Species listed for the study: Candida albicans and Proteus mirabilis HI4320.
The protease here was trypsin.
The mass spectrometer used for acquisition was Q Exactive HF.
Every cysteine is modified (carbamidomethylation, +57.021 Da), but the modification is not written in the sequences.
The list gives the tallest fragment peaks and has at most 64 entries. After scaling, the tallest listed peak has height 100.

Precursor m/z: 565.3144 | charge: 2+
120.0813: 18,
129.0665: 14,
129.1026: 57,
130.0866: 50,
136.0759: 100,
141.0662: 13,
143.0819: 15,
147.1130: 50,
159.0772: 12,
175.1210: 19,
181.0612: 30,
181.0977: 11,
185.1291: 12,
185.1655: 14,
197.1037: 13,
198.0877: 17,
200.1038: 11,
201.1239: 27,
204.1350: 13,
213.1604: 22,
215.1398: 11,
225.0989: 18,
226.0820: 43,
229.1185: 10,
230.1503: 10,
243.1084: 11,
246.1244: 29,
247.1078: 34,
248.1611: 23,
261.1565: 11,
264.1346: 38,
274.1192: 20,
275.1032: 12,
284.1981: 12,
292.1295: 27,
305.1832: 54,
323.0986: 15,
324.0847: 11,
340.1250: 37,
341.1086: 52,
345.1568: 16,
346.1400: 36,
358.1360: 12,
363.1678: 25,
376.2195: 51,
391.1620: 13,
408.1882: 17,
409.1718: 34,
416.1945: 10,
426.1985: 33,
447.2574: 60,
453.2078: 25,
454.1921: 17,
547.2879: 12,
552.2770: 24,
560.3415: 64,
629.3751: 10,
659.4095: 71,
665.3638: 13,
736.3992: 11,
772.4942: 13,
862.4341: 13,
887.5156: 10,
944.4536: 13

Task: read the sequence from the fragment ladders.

A precursor at m/z 565.3144 with charge 2+ means a neutral mass of 1128.614 Da.

y-ion ladder, read starting at the C-terminus, from H2O plus a proton (19.018):
y1 147.1130: +128.0952 = K
y2 248.1611: +101.0481 = T
y3 305.1832: +57.0221 = G
y4 376.2195: +71.0363 = A
y5 447.2574: +71.0379 = A
y6 560.3415: +113.0841 = L/I
y7 659.4095: +99.0680 = V
y8 772.4942: +113.0847 = L/I
y9 887.5156: +115.0214 = D
From the final y ion to the full peptide (MH+): 242.11 = a gap, perhaps N + Q

b series from the N-terminal end, starting value H+ (1.007):
b2 243.1084: +242.1011 = a gap, perhaps N + Q
b3 358.1360: +115.0276 = D

Sequence with mass gaps: <242.1011>DLVLAAGTK. Read L as L or I.

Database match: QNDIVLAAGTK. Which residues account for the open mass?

242.1011: QN, 242.102 by calculation
Calculated mass 1128.614 Da; observed 1128.614 Da.

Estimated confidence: firm, 99%
Explained peaks:
129.0665 int. AG
129.1026 y1-H2O
130.0866 y1-NH3
141.0662 int. GT-H2O
143.0819 int. AA
147.1130 y1
159.0772 int. GT
185.1291 int. LA
185.1655 int. IV-CO
200.1038 int. AAG
201.1239 int. DI-CO
213.1604 int. IV
225.0989 b2-H2O
226.0820 b2-NH3
229.1185 int. DI
230.1503 y2-H2O
243.1084 b2
248.1611 y2
284.1981 int. VLA
305.1832 y3
340.1250 b3-H2O
341.1086 b3-NH3
358.1360 b3
376.2195 y4
447.2574 y5
453.2078 b4-H2O
454.1921 b4-NH3
552.2770 b5-H2O
560.3415 y6
659.4095 y7
665.3638 b6-H2O
736.3992 b7-H2O
772.4942 y8
887.5156 y9